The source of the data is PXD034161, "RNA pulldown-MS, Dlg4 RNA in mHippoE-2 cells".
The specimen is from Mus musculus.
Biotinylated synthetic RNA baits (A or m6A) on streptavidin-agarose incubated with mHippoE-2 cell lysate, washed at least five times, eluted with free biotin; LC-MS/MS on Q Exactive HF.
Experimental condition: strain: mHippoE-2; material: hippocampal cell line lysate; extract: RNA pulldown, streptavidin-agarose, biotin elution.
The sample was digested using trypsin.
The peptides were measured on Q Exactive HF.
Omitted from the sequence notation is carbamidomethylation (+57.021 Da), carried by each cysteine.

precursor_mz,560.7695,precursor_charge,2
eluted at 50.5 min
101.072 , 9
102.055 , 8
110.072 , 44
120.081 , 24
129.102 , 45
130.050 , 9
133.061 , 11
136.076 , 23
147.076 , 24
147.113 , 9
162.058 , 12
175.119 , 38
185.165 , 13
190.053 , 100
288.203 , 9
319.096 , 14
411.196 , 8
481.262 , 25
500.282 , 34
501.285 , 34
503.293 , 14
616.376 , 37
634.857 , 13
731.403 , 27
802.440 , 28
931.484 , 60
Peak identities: 190.053 (b1), 931.484 (y8), 175.119 (y1), 616.376 (y5), 802.440 (y7), 731.403 (y6), 503.293 (y4), 319.096 (b2), 162.058 (a1), 288.203 (y2), 102.055 (immonium E)
Candidate: (+42.01)-M(+15.99)EADITNLR
Confidence in the match: confident, 99%
Not ruled out: n/a
PTMs: acetylation on the N-terminus and oxidation on M1; Chemical formula: C45H77N13O18S; Calculated mass: 1119.5230 Da; Precursor error: +1.3 ppm; Bonds covered: 7 of 8; From protein: Protein Spindly (Spdl1, Q923A2); Position in protein: 1-9; Observed mass: 1119.524 Da